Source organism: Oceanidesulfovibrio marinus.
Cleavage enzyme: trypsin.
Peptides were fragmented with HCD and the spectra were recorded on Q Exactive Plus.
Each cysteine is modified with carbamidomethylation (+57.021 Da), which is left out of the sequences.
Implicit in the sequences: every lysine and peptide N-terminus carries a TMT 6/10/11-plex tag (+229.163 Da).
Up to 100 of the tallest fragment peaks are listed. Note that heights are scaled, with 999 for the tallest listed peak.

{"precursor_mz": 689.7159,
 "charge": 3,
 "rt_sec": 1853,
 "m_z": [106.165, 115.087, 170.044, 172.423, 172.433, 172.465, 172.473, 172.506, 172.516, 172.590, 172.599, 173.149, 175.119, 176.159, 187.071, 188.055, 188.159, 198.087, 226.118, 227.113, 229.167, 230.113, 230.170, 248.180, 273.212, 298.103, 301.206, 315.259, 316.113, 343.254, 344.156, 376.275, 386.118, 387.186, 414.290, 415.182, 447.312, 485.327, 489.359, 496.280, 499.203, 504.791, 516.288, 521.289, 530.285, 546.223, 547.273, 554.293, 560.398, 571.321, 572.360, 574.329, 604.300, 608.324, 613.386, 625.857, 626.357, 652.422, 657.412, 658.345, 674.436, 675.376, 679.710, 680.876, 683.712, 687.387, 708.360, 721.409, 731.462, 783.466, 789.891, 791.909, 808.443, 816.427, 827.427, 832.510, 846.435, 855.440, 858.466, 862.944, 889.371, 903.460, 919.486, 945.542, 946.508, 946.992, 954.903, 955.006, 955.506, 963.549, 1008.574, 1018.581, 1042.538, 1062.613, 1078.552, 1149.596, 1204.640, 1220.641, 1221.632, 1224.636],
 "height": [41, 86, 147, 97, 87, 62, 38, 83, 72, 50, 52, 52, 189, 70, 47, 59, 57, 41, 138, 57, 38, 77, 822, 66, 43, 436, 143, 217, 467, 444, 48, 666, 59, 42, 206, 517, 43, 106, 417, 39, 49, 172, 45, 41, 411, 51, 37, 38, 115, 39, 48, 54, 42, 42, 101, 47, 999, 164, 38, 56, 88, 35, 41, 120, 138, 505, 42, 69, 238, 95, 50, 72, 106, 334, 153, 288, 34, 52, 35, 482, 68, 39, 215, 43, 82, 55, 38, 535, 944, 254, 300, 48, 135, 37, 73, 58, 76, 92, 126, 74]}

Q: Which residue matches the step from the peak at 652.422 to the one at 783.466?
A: The gap amounts to 131.044; the matching residue is methionine (M) at residue mass 131.040.

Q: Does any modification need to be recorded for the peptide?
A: No, none to report.

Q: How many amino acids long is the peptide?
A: Peptide length = 14 residues.

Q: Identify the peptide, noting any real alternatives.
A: IAASDESRPQMYLK (prob. 99%)

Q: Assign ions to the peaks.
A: y1 376.275, y2 489.359, y3 652.422, y4 783.466, y6 1008.574, y6(2+) 504.791, y8(2+) 626.357, y11(2+) 791.909, y12(2+) 827.427, y13(2+) 862.944, b1 343.254, b2 414.290, b3 485.327, b4 572.360, b5 687.387, b6 816.427, b7 903.460, b8(2+) 530.285, b11(2+) 708.360, b12(2+) 789.891, b13(2+) 846.435, y6-17(2+) 496.280, y7-17(2+) 574.329, b8-17 1042.538, a1 315.259, parent-18(3+) 683.712, int PQ 226.118, int AAS 230.113, whole tag 230.170
Probable co-eluting peptide: AGYSLSPLGER (2+), giving y1 175.119, b3 521.289, y5 571.321, b4 608.324, b5 721.409, b6 808.443, y8 858.466, b8 1018.581, y10 1078.552, b10 1204.640